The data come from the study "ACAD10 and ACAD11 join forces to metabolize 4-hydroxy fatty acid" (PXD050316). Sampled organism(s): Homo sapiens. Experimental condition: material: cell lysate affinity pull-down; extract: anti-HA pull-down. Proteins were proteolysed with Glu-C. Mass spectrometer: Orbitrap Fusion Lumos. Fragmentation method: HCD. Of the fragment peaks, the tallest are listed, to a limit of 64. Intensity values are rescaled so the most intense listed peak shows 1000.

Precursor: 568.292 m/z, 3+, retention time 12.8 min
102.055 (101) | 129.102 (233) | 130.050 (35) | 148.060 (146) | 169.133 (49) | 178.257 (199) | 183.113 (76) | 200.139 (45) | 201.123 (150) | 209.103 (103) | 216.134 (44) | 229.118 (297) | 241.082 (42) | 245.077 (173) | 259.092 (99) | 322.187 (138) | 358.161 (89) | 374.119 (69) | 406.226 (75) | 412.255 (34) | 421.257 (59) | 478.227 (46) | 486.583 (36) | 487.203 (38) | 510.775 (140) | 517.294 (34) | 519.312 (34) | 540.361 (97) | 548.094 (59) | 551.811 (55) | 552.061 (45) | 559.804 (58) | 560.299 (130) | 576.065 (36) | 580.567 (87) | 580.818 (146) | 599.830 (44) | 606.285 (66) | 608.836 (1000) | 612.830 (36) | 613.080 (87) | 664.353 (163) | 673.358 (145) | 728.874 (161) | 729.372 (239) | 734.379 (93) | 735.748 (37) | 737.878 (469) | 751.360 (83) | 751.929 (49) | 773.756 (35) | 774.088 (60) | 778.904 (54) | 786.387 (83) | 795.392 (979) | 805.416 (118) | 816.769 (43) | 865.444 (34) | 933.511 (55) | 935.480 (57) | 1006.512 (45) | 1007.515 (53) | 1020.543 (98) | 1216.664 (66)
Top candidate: IDEEPVSKAKQSRSE (almost certain, 99%)
Elemental formula: C70H119N21O28
Calculated monoisotopic mass: 1701.8533 Da
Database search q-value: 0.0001
Neutral mass: 1701.854 Da
Order not shown by the fragments: P5-V6, S12-S14
Fragment annotation: immonium E = 102.055, y1-H2O+ = 130.050, y1+ = 148.060, internal-KA = 200.139, a2+ = 201.123, internal-SK = 216.134, b2+ = 229.118, internal-EE-H2O = 241.082, internal-DE = 245.077, internal-EE = 259.092, b3+ = 358.161, internal-DEE = 374.119, internal-PVSK = 412.255, y4+ = 478.227, b4+ = 487.203, y9++ = 510.775, y11-H2O++ = 599.830, y5+ = 606.285, y11++ = 608.836, y12-H2O++ = 664.353, y12++ = 673.358, y13-H2O++ = 728.874, y13-NH3++ = 729.372, y6+ = 734.379, y13++ = 737.878, y14-H2O++ = 786.387, y14++ = 795.392, y7+ = 805.416, y8+ = 933.511, y9+ = 1020.543, y11+ = 1216.664